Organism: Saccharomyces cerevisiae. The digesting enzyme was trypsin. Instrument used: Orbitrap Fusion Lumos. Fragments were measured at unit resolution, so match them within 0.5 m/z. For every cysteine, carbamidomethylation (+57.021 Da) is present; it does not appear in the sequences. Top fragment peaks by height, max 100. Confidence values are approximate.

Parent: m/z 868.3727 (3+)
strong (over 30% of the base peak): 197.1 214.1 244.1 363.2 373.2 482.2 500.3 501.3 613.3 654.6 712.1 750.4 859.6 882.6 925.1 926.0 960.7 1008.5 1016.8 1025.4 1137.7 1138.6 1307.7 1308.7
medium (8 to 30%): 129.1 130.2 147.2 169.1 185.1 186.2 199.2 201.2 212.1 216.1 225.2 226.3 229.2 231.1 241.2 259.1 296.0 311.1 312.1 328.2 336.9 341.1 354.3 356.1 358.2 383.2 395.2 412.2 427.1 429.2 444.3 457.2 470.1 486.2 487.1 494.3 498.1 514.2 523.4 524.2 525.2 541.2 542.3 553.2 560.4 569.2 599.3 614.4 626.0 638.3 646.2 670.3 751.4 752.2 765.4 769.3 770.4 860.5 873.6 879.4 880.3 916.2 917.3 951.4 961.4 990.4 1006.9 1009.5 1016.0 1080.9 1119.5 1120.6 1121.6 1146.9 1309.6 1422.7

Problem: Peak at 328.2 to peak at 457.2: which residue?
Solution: Gap 129.0: glutamate (E), residue mass 129.0.

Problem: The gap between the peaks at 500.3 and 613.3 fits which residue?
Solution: The peaks are 113.0 apart, matching leucine or isoleucine (L/I) with residue mass 113.1.

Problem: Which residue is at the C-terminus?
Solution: The residue is lysine (K).

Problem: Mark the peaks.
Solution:
y1 +K 147.2
y3 +SE 363.2
y4 +H 500.3
y5 +I 613.3
y6 +H 750.4
y7 +E 879.4
y8 +E 1008.5
y9 +E 1137.7
y10²⁺ +I 626.0
y11 +G 1307.7
y11²⁺ 654.6
y12 +D 1422.7
y12²⁺ 712.1
y13²⁺ +D 769.3
b2 +VN 214.1
b3 +N 328.2
b4 +E 457.2
y1-H2O 129.1
y2-NH3 259.1
y9-H2O 1119.5
y16-H3PO4²⁺ 925.1
y17-H3PO4²⁺ 960.7
b2-NH3 197.1
a4 429.2
y4 13C 501.3
y5 13C 614.4
y6 13C 751.4
y11 13C 1308.7

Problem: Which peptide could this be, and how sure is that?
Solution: VNNEEAIS(+79.97)EDDGIEEEHIHSEK
Assignment confidence: 99%